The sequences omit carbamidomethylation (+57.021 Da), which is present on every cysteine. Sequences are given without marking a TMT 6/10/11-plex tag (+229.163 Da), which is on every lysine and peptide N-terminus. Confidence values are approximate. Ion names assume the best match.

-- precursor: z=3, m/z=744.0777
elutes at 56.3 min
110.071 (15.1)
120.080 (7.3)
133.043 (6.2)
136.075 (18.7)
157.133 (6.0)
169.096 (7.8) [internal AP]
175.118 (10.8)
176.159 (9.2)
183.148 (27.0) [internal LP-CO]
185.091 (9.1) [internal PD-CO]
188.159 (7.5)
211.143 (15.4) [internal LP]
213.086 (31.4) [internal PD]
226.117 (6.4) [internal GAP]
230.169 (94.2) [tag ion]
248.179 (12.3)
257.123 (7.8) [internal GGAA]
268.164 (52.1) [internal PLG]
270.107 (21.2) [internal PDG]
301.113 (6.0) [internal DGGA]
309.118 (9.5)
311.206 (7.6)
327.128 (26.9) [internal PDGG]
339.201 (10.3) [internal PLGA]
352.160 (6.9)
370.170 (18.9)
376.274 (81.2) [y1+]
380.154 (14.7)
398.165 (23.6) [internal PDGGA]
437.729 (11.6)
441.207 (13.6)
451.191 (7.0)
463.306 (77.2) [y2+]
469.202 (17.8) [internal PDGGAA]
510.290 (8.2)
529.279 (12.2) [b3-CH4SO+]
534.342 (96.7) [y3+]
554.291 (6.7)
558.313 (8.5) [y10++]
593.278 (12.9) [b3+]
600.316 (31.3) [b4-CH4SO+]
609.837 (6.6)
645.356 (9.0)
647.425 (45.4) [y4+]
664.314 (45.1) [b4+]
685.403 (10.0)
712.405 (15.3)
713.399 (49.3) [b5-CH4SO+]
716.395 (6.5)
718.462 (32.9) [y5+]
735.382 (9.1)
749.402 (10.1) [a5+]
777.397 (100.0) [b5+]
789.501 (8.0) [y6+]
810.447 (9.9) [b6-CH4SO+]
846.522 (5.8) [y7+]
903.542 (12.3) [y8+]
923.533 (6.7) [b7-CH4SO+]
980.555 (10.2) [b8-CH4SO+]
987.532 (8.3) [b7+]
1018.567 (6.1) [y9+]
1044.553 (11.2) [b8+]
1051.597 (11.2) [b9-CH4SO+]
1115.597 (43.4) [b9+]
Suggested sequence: M(ox)SEALPLGAPDGGAALASK - 0.99
Error: +1.4 ppm | Backbone bonds with an ion: 15 of 18 | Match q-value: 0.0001 | Protein match: Runt-related transcription factor (Runx1, Q3UM65) | Observed mass: 2229.211 Da

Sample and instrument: The biological material was derived from Mus musculus. Sample details: material: CD4+ T cell blasts; extract: streptavidin affinity purification; mixed: p110δ-AviTag vs control pull-down, unstimulated vs TCR-stimulated. The protease here was trypsin. The measurements used Q Exactive Plus as the mass spectrometer and HCD for fragmentation.